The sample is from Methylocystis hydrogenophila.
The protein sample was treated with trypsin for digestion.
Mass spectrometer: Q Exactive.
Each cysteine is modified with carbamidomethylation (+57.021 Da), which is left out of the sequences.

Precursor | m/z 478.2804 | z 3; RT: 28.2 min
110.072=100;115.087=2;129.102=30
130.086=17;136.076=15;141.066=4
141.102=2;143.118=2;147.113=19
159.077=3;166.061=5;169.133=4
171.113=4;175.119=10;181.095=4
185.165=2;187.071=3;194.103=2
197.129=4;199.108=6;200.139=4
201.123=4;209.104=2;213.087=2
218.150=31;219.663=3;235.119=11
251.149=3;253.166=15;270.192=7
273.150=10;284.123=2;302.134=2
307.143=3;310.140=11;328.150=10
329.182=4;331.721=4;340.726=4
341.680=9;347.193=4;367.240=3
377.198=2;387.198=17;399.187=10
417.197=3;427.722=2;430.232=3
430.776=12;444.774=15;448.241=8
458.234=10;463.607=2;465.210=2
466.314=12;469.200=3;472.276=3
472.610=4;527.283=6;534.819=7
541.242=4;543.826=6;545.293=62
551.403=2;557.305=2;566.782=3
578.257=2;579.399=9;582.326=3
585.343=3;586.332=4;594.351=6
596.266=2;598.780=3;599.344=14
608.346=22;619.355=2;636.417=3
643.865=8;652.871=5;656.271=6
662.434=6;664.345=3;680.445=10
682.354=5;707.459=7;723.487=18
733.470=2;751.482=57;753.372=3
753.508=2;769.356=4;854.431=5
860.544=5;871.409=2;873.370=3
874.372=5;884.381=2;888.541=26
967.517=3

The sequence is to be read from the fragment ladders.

Neutral mass 1431.819 Da (precursor m/z 478.2804, 3+).

We read the y series from the C-terminus, starting from water plus a proton (19.018):
y1 147.113: +128.095 = K
y2 218.150: +71.037 = A
y3 347.193: +129.043 = E
y4 448.241: +101.048 = T
y5 545.293: +97.052 = P
y6 682.354: +137.061 = H
y8 854.431: +172.077 = a gap that fits A + T (order open)
y9 967.517: +113.086 = L/I
Step from the final y ion to the whole peptide (MH+): 465.31 = an unread stretch

From the N-terminus, the b series, with one proton (1.007) as its origin:
b2 270.192: +269.185 = a gap that fits L/I + R (order open)
b4 466.314: +196.122 = a gap that fits P + V (order open)
b5 579.399: +113.085 = L/I
b6 680.445: +101.046 = T
b7 751.482: +71.037 = A
b8 888.541: +137.059 = H

Together the steps give <gap 269.185><gap 196.122>LTAHPTEAK, with each open stretch written as its mass. Read L as L or I.

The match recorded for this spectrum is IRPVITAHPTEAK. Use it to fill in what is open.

Gap 269.185 -> IR (269.185)
Gap 196.122 -> PV (196.121)
Calculated mass 1431.820 Da; observed 1431.819 Da.

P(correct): 99%
Ions assigned:
* 147.113 = y(1)
* 218.150 = y(2)
* 347.193 = y(3)
* 448.241 = y(4)
* 545.293 = y(5)
* 273.150 = y(5)++
* 682.354 = y(6)
* 341.680 = y(6)++
* 377.198 = y(7)++
* 854.431 = y(8)
* 427.722 = y(8)++
* 967.517 = y(9)
* 582.326 = y(11)++
* 270.192 = b(2)
* 466.314 = b(4)
* 579.399 = b(5)
* 680.445 = b(6)
* 340.726 = b(6)++
* 751.482 = b(7)
* 888.541 = b(8)
* 444.774 = b(8)++
* 543.826 = b(10)++
* 608.346 = b(11)++
* 643.865 = b(12)++
* 129.102 = y(1)-H2O
* 130.086 = y(1)-NH3
* 200.139 = y(2)-H2O
* 201.123 = y(2)-NH3
* 329.182 = y(3)-H2O
* 430.232 = y(4)-H2O
* 527.283 = y(5)-H2O
* 664.345 = y(6)-H2O
* 253.166 = b(2)-NH3
* 175.119 = b(3)-H2O++
* 662.434 = b(6)-H2O
* 331.721 = b(6)-H2O++
* 733.470 = b(7)-H2O
* 534.819 = b(10)-H2O++
* 599.344 = b(11)-H2O++
* 551.403 = a(5)
* 723.487 = a(7)
* 860.544 = a(8)
* 472.276 = parent-H2O+++
* 169.133 = int(PV-CO)
* 171.113 = int(PT-CO)
* 181.095 = int(PT-H2O)
* 197.129 = int(PV)
* 199.108 = int(PT)
* 209.104 = int(AH)
* 235.119 = int(HP)
* 284.123 = int(TEA-H2O)
* 302.134 = int(TEA)
* 310.140 = int(PTE-H2O)
* 328.150 = int(PTE)
* 399.187 = int(PTEA)
* 465.210 = int(HPTE)
* 619.355 = int(PVITAH)
* 110.072 = Imm-H
* 472.610 = parent-H2O+++ isotope